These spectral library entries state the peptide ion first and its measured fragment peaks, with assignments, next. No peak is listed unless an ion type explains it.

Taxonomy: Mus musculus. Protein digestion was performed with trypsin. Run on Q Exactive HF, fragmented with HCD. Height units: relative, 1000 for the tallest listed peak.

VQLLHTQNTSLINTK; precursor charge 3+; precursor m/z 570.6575
129.102[1000] y1-H2O;
130.086[243] y1-NH3;
147.113[316] y1;
200.139[151] a2;
211.107[380] b2-NH3;
228.134[791] b2;
248.160[206] y2;
329.182[198] int(INT);
341.218[248] b3;
362.203[462] y3;
364.233[232] int(LLH);
475.286[327] y4;
588.370[205] y5;
619.826[254] y11-H2O^2;
628.830[365] y11^2;
675.397[260] y6;
732.914[164] y13-H2O^2;
741.913[139] y13^2;
742.415[247] y13^2 isotope;
776.452[146] y7;
797.432[271] y14-NH3^2;
797.931[297] y14-NH3^2 isotope;
890.503[184] y8;
1001.517[136] y9-NH3;
1119.607[421] y10
Estimated confidence: 99%

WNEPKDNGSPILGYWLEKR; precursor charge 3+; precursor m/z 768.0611
159.091[347] Imm-W;
175.119[328] y1;
183.149[190] int(PI-CO);
211.144[92] int(PI);
284.103[191] b2-NH3;
301.129[152] b2;
303.214[192] y2;
413.147[69] b3-NH3;
430.169[118] b3;
432.256[94] y3;
476.256[87] y7^2;
532.798[121] y8^2;
545.338[170] y4;
554.247[78] b10-H2O^2;
554.742[82] b10-NH3^2;
563.245[95] b10^2;
599.280[163] int(PKDNGS);
637.867[205] y10^2;
731.420[302] y5;
815.926[75] y14-NH3^2;
824.436[134] y14^2;
894.485[219] y6;
934.468[56] y7-NH3;
937.009[175] y16^2;
951.504[1000] y7;
1010.439[143] b9-H2O;
1011.413[169] b9-NH3;
1028.443[238] b9;
1064.590[660] y8;
1177.666[78] y9;
1238.564[83] b11;
1274.729[199] y10
Estimated confidence: 99%

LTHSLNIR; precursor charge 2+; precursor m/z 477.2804
86.097[603] Imm-L/I;
110.071[678] Imm-H;
158.093[42] y1-NH3;
173.129[53] int(SL-CO);
175.119[206] y1;
187.144[170] a2;
197.129[42] b2-H2O;
201.123[44] int(SL);
215.138[91] b2;
225.099[68] int(HS);
228.135[34] int(LN);
239.114[186] int(TH);
334.190[78] b3-H2O;
352.199[77] b3;
361.209[383] y6-H2O^2;
370.214[1000] y6^2;
402.247[62] y3;
411.732[166] y7-H2O^2;
420.738[292] y7^2;
468.275[34] precursor-H2O^2;
515.330[184] y4;
602.362[794] y5;
739.423[178] y6
Estimated confidence: 90%

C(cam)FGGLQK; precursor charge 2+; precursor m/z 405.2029
84.045[228] Imm-Q-NH3;
84.081[311] Imm-K-NH3;
86.097[938] Imm-L/I;
101.071[107] Imm-Q;
120.081[1000] Imm-F;
129.102[397] y1-H2O;
130.087[122] y1-NH3;
133.043[235] a1;
147.113[203] y1;
228.134[84] int(GGL);
257.161[49] y2-H2O;
258.146[112] y2-NH3;
275.172[78] y2;
280.112[447] a2;
396.197[38] precursor-H2O^2;
445.279[42] y4;
502.299[286] y5;
649.372[80] y6
Estimated confidence: 99%